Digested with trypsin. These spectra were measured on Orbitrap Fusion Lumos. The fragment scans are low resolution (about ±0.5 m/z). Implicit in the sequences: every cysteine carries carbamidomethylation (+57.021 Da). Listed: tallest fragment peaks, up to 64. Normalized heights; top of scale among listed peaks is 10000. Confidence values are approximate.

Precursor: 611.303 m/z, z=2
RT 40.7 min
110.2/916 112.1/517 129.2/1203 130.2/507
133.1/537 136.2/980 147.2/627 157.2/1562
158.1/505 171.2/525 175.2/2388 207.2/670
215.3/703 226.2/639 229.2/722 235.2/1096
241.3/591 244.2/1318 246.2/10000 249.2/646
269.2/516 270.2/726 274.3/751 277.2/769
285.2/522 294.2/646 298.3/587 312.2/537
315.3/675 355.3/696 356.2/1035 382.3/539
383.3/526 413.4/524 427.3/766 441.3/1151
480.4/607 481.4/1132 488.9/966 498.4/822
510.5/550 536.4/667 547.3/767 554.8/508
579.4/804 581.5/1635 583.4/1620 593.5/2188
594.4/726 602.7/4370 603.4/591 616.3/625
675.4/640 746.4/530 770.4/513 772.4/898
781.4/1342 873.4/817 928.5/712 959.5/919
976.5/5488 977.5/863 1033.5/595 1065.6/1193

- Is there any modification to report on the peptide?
  No, there is none to report.

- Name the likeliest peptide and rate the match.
  RHFPHWDAR (prob. 99%)

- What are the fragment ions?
  110.2: immonium H
129.2: a1
157.2: y1-H2O
175.2: y1
229.2: y2-NH3
246.2: y2
274.3: y4^2+
277.2: b2-NH3
294.2: b2
413.4: a3
441.3: b3
488.9: b7^2+
510.5: a4
547.3: y4
602.7: precursor-H2O^2+
675.4: b5
781.4: y6
928.5: y7
959.5: b7-NH3
976.5: b7
977.5: b7 13C
1065.6: y8

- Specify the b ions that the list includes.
  b2, b3, b5 and b7.

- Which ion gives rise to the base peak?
  m/z 246.2 is assigned as y2, that is, the last 2 residues (AR), charge 1+.